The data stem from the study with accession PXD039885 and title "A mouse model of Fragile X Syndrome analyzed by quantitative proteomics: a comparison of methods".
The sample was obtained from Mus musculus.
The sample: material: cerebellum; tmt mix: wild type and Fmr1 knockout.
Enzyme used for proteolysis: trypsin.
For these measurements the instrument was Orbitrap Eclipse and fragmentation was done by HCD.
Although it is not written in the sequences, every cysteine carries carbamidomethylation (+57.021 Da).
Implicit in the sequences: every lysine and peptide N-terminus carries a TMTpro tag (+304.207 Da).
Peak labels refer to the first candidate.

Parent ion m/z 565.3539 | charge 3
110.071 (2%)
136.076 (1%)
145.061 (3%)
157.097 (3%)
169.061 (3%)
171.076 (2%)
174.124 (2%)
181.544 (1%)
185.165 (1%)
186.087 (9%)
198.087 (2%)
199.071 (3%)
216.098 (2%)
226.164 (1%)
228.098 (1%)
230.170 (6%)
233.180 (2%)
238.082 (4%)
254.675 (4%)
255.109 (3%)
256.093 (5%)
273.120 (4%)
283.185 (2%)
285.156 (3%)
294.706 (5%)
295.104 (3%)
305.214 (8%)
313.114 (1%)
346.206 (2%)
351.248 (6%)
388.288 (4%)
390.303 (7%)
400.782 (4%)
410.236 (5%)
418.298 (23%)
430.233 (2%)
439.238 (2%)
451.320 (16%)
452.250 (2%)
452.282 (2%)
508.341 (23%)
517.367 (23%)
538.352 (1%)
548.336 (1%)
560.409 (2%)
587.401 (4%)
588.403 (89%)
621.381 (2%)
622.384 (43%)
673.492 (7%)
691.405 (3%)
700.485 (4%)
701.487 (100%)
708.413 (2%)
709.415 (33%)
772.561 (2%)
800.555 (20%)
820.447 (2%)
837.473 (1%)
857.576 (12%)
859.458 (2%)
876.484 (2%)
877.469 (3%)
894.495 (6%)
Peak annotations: int(SG) = 145.061, int(VG) = 157.097, int(GQ) = 186.087, int(QS-H2O) = 198.087, int(QS) = 216.098, y1++ = 226.164, y2++ = 254.675, int(GQS-H2O) = 255.109, int(GQS) = 273.120, y3++ = 283.185, int(VGQ) = 285.156, tag ion = 305.214, y5-H2O++ = 346.206, a1+ = 390.303, y6-H2O++ = 410.236, b1+ = 418.298, y7-NH3++ = 439.238, y1+ = 451.320, y2+ = 508.341, b2+ = 517.367, y3-NH3+ = 548.336, a3+ = 560.409, b3+ = 588.403, y4+ = 622.384, a4+ = 673.492, y5-H2O+ = 691.405, b4+ = 701.487, y5+ = 709.415, a5+ = 772.561, b5+ = 800.555, y6-NH3+ = 820.447, y6+ = 837.473, b6+ = 857.576, y7-H2O+ = 876.484, y7-NH3+ = 877.469, y7+ = 894.495
ID: IVALVGQSGGGK (confident)
Chemical formula: C63[13C]14H134N16[15N]4O21
Calculated monoisotopic mass: 1693.0384 Da
Mass error: +0.9 ppm
Intensity explained: 86%
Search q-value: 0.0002
Protein: Mitochondrial potassium channel ATP-binding subunit (Abcb8, Q9CXJ4)
Precursor neutral mass: 1693.040 Da
Residues the ladder does not order: none